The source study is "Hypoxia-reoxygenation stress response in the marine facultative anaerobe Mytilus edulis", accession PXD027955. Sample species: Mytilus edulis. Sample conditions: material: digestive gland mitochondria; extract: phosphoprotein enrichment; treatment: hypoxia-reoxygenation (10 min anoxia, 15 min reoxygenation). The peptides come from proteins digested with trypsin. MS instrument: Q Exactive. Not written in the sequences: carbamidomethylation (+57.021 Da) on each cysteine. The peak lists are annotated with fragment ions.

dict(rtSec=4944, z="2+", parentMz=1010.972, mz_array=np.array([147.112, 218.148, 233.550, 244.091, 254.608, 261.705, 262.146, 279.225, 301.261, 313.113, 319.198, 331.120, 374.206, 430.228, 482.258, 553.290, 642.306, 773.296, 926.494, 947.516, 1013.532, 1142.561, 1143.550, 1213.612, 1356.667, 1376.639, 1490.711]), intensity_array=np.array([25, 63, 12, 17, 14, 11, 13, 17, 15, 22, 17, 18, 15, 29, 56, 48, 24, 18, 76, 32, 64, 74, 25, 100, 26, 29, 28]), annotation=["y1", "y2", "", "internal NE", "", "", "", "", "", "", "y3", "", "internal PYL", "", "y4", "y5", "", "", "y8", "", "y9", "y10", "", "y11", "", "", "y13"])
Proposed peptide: LSNESNYAESPYLAYTAK (probable, 90%)
Modified residues: none
Chemical formula: C90H133N21O32
Matched intensity: 66%
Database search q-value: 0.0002
Protein: Beta-chimaerin (MEDL_15846, A0A8S3R277)
Protein positions: 157-174
Organism: Mytilus edulis
Measured neutral mass: 2019.929 Da